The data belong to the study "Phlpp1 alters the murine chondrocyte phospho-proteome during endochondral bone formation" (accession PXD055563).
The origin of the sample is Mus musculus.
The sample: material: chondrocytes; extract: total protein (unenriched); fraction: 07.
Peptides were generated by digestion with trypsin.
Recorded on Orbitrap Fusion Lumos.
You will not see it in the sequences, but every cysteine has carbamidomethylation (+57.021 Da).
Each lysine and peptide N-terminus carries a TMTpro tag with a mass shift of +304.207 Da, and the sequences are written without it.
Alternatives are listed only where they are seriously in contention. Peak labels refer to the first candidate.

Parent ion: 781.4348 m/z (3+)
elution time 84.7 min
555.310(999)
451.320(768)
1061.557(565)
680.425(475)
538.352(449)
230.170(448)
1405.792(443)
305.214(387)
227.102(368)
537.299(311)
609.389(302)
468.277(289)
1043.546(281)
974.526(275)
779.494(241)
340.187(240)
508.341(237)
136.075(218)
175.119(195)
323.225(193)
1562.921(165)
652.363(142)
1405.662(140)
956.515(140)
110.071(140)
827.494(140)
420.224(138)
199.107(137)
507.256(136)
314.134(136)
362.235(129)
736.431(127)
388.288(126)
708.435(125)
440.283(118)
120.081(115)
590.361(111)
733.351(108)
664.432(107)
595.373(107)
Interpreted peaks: imm(Y) = 136.08, int(PE-CO) = 199.11, int(PE) = 227.10, tag ion = 305.21, int(SPE) = 314.13, int(PEL) = 340.19, int(PPPQ) = 420.22, a(1) = 440.28, y(1) = 451.32, b(1) = 468.28, int(PPPQS) = 507.26, b(2)-H2O = 537.30, y(2) = 538.35, b(2) = 555.31, y(3) = 609.39, b(3) = 652.36, y(4) = 680.43, y(5) = 779.49, b(6)-H2O = 956.52, b(6) = 974.53, b(7)-H2O = 1043.55, b(7) = 1061.56
What it could be: {"YSPPPQSPELYVAASK": 0.99}
Modifications: only the fixed ones
Bond coverage: 10 of 15
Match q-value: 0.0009
Protein match: N-alpha-acetyltransferase 35, NatC auxiliary subunit (Naa35, Q6PHQ8)
Protein's organism: Mus musculus
Measured neutral mass: 2341.283 Da
Stretches of unproven order: P4-Q6, P8-Y11